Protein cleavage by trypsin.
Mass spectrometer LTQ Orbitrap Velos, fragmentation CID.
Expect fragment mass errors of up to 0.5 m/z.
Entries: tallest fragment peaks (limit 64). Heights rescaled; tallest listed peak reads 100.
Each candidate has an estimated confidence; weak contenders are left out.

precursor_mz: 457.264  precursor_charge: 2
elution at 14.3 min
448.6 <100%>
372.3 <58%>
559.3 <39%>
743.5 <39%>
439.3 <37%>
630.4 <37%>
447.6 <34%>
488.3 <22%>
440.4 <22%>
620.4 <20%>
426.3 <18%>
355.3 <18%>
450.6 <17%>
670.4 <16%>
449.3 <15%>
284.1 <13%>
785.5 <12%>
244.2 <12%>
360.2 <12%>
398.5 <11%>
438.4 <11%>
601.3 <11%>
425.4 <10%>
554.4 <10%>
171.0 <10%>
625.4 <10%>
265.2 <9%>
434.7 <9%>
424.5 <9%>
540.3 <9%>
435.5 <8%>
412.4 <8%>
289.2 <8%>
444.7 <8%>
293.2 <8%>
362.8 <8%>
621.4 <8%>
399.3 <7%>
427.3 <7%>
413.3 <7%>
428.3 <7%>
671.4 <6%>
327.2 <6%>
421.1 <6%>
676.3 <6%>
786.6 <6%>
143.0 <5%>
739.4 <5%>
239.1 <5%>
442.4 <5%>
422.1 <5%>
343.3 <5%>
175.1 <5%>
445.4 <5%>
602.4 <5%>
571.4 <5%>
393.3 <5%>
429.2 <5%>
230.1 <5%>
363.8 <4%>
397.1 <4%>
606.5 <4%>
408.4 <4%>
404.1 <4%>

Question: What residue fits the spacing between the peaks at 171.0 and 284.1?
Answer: The observed gap, 113.1, agrees with the residue mass of leucine or isoleucine (L/I), 113.1.

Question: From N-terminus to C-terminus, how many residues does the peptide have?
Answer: Its length is 9 residues.

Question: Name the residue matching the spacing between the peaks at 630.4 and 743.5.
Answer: Subtraction gives 113.1, which matches the residue mass of leucine or isoleucine (L/I) (113.1).

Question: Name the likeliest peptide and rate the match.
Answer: AVLAAQANR, near certain

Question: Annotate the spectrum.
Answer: 448.6 [precursor-18^2+], 372.3 [y7^2+], 559.3 [y5], 743.5 [y7], 630.4 [y6], 488.3 [y4], 426.3 [b5], 355.3 [b4], 284.1 [b3], 360.2 [y3], 554.4 [b6], 171.0 [b2], 625.4 [b7], 289.2 [y2], 427.3 [b5 isotope], 739.4 [b8], 343.3 [y3-17], 175.1 [y1], 408.4 [b5-18]

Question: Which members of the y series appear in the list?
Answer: y1, y2, y3, y4, y5, y6 and y7.

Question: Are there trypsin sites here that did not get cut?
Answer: No.

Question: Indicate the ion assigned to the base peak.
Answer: Ion: precursor-18^2+. m/z: 448.6. Corresponds to the whole peptide after loss of water.

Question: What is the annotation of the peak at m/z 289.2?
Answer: The ion y2 gives the peak at m/z 289.2; it corresponds to the last 2 residues (NR), charge 1+.